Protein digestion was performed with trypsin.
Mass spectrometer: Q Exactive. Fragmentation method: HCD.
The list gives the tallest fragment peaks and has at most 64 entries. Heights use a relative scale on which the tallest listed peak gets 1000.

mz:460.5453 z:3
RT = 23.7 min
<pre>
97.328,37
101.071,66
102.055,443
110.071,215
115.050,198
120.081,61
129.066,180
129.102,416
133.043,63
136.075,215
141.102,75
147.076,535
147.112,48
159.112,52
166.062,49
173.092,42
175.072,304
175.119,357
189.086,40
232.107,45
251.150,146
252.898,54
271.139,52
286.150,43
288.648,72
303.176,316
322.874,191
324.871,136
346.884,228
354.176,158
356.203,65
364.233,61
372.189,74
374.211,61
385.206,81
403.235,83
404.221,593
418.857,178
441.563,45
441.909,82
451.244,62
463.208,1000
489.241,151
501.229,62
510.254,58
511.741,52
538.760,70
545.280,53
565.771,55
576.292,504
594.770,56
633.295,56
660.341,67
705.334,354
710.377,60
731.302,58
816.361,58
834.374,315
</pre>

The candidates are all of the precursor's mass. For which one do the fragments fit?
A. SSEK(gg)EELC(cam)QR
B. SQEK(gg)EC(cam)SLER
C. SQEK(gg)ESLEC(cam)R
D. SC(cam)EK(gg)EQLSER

A - SSEK(gg)EELC(cam)QR.

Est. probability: 0.99
Assigned peaks:
101.071	imm(Q)
102.055	imm(E)
133.043	imm(C(cam))
147.076	a_2
175.072	b_2
175.119	y_1
232.107	y_3 2+
286.150	y_2-NH3
288.648	y_4 2+
303.176	y_2
354.176	internal-EK(gg)-H2O
372.189	internal-EK(gg)
463.208	y_3
501.229	internal-EK(gg)E
538.760	y_7 2+
576.292	y_4
594.770	y_8-NH3 2+
705.334	y_5
816.361	y_6-H2O
834.374	y_6